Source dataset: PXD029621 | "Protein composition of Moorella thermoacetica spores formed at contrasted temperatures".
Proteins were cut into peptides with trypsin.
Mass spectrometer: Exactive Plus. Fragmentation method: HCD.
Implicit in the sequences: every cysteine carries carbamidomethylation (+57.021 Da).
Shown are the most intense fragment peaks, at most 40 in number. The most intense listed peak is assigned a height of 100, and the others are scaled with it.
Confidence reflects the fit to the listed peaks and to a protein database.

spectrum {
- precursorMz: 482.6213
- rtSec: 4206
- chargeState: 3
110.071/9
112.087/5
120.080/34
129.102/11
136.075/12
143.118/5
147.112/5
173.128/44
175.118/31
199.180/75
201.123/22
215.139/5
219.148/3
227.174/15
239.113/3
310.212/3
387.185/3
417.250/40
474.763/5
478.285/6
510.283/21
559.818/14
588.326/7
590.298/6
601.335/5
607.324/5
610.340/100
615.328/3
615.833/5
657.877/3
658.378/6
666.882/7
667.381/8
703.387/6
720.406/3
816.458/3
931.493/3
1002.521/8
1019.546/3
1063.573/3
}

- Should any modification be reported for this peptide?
  None to report.

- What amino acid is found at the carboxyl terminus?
  The residue is arginine (R).

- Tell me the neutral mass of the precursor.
  M = (m/z − 1.00728) × 3 = 1444.842 Da.

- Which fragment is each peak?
  112.087: Imm-R-NH3; 120.080: Imm-F; 173.128: internal TV-CO; 175.118: y1; 199.180: a2; 201.123: internal TV; 215.139: internal IT; 227.174: b2; 310.212: b3-H2O; 387.185: internal TVAD; 417.250: y6++; 474.763: y7++; 478.285: y3; 510.283: y8++; 559.818: y9++; 590.298: y4-NH3; 601.335: y10-H2O++; 607.324: y4; 610.340: y10++; 657.877: y11-H2O++; 658.378: y11-NH3++; 666.882: y11++; 667.381: y11++ iso1; 703.387: y5-NH3; 720.406: y5; 816.458: y6-NH3; 931.493: y7-NH3; 1002.521: y8-NH3; 1019.546: y8

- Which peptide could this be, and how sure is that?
  #1 LITVADLIEFRR (99%)

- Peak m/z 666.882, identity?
  The peak at m/z 666.882 is assigned to y11++, which represents the last 11 residues (ITVADLIEFRR), charge 2+.

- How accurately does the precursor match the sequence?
  From the calculated m/z, 482.6207, an error of +1.3 ppm follows.

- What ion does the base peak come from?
  Ion: y10++. m/z: 610.340. Corresponds to the last 10 residues (TVADLIEFRR), charge 2+.